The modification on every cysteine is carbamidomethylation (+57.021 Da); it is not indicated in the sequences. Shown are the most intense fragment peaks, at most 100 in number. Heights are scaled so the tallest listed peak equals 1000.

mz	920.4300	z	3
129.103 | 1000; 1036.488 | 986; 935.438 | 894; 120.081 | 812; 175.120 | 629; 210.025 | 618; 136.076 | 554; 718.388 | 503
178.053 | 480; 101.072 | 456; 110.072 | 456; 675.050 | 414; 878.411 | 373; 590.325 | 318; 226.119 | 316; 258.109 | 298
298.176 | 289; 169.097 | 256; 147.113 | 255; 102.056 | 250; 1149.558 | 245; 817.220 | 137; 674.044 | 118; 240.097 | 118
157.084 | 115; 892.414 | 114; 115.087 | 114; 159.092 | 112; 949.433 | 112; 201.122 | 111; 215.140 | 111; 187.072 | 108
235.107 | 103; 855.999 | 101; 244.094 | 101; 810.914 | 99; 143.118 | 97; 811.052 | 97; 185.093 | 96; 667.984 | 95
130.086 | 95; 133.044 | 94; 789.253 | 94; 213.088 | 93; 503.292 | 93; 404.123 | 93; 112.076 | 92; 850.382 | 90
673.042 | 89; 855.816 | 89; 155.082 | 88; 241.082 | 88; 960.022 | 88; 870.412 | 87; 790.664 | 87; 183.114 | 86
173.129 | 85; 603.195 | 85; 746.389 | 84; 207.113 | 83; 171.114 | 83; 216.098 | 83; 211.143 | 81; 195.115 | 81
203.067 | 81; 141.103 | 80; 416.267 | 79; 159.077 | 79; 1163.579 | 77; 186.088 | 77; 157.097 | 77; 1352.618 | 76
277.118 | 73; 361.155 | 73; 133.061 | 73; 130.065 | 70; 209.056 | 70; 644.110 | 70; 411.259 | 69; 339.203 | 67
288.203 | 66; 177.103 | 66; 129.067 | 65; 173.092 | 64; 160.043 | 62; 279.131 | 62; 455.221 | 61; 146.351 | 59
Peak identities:
175.120 y1 +R
288.203 y2 +L
416.267 y4 +GA
503.292 y5 +S
590.325 y6 +S
718.388 y8 +GA
878.411 y9 +C
935.438 y10 +G
1036.488 y11 +T
1149.558 y12 +I
746.389 b7
1352.618 b12
339.203 b3-NH3
216.098 int(GAS)
244.094 int(GEG)
101.072 immonium Q
102.056 immonium E
120.081 immonium F
133.044 immonium C(cam)
Likeliest peptide: LNKGEGFSDQFEQEITGCGASSGALR as its M+1 isotope
Confidence: probable
Mods: only the fixed ones
Calculated mass: 2757.2664 Da
Protein's organism: Homo sapiens
Measured neutral mass: 2758.268 Da (M+1 peak)

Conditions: Source organism: Homo sapiens. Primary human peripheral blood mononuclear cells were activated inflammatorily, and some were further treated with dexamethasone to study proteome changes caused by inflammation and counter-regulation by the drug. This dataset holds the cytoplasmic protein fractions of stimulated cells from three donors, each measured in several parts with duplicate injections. Experimental condition: material: peripheral blood mononuclear cells; treatment: inflammatory stimulation; extract: cytoplasmic protein fraction; method: Q Exactive, shotgun LC-MS/MS. enzyme=trypsin. Fragmentation was carried out by HCD.